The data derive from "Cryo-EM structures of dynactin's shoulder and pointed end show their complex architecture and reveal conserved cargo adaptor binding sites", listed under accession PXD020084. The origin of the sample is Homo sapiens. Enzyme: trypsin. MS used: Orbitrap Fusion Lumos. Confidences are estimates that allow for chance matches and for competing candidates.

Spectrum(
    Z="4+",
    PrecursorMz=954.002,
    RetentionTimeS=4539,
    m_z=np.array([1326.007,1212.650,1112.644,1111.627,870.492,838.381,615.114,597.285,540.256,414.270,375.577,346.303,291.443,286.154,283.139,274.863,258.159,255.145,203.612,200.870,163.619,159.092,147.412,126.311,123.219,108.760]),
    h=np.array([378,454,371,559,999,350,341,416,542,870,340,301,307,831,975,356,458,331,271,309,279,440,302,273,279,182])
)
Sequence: VWVNGNKPGFIQFLGETQFAPGQWAGIVLDEPIGK
Assignment confidence: 0.60
Next best: anything else - 0.40
Fragment assignments: 159.092 -> imm. W, 258.159 -> a2, 283.139 -> int. PGQ, 286.154 -> b2, 414.270 -> y4, 540.256 -> int. PGQWA, 870.492 -> y8, 1111.627 -> y11, 1212.650 -> b11